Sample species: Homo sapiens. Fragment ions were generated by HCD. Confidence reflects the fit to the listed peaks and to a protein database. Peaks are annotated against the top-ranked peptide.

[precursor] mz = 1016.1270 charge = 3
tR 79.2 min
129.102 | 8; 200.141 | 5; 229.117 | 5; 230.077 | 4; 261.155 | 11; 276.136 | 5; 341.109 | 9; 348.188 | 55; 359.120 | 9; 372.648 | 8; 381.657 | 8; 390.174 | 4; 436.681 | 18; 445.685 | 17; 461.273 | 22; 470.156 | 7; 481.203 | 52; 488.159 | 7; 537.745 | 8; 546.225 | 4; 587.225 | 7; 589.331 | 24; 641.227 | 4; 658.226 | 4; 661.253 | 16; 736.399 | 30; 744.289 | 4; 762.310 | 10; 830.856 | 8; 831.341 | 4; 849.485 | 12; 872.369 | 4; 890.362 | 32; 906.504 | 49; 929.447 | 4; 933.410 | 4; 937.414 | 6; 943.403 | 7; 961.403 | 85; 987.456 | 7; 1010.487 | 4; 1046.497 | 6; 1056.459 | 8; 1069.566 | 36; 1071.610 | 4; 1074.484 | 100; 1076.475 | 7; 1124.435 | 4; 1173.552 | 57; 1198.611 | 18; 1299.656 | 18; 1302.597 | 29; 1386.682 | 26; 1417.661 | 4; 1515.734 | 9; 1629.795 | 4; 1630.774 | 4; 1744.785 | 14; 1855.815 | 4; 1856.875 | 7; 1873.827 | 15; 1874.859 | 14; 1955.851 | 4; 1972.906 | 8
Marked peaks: y2+ at 261.155, y3+ at 348.188, y4+ at 461.273, y5+ at 589.331, y6+ at 736.399, y7+ at 849.485, y8+ at 906.504, y9+ at 1069.566, y10+ at 1198.611, y11+ at 1299.656, y12+ at 1386.682, y13+ at 1515.734, y14+ at 1630.774, y15+ at 1744.785, y16+ at 1873.827, y16++ at 937.414, y17+ at 1972.906, b5+ at 546.225, b6+ at 661.253, b7+ at 762.310, b7++ at 381.657, b8+ at 890.362, b8++ at 445.685, b9+ at 961.403, b9++ at 481.203, b10+ at 1074.484, b10++ at 537.745, b11+ at 1173.552, b12+ at 1302.597, b15++ at 830.856, y1-H2O+ at 129.102, y16-H2O+ at 1855.815, b7-H2O+ at 744.289, b7-H2O++ at 372.648, b8-H2O++ at 436.681, b10-H2O+ at 1056.459, a9+ at 933.410, internal VE at 229.117, internal NN(+0.98) at 230.077, internal FQ at 276.136, internal ENN(+0.98)-H2O at 341.109, internal ENN(+0.98) at 359.120, internal ENN(+0.98)E at 488.159
Best candidate: HTSGYDTQAIVENN(+0.98)ESTEYGLFQISNK [0.45]; or HTSGYDTQAIVEN(+0.98)NESTEYGLFQISNK [0.45]
Species: Homo sapiens